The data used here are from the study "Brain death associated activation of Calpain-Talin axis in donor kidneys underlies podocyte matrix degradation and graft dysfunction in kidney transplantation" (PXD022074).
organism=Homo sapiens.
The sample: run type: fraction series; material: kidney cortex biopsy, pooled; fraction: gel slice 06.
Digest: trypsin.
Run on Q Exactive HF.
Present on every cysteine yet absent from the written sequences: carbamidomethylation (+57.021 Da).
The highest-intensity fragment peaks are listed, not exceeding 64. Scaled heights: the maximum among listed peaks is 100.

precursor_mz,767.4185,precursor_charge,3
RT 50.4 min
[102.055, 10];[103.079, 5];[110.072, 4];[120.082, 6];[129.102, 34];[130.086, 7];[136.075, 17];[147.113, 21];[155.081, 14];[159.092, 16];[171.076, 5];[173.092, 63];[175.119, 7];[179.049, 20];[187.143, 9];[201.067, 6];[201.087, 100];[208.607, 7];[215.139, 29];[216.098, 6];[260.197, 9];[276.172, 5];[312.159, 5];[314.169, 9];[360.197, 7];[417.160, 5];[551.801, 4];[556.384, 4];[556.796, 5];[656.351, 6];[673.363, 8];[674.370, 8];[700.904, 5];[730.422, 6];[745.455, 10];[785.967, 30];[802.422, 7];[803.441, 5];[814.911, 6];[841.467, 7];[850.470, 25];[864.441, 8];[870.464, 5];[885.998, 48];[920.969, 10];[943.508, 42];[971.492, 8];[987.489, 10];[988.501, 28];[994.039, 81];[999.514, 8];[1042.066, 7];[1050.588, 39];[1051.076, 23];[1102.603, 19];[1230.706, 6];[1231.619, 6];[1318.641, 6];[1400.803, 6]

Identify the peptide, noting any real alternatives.
AEITDAEGLGLKLEDRETVIK
Probability correct: 99%

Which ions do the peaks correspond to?
mz,ion
147.113,y1
260.197,y2
745.455,y6
1102.603,y9
551.801,y9^2
1230.706,y10
1400.803,y12
700.904,y12^2
785.967,y14^2
850.470,y15^2
885.998,y16^2
943.508,y17^2
994.039,y18^2
1050.588,y19^2
201.087,b2
314.169,b3
656.351,b13^2
920.969,b17^2
971.492,b18^2
129.102,y1-H2O
130.086,y1-NH3
841.467,y15-H2O^2
1042.066,y19-NH3^2
173.092,a2
187.143,internal IT-CO
215.139,internal IT
417.160,internal TDAE
102.055,imm. E

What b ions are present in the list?
b2, b3, b13, b17 and b18.

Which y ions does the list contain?
y1, y2, y6, y9, y10, y12, y14, y15, y16, y17, y18 and y19.

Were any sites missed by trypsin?
Cleavage did not occur after K12 and R16; the total is 2.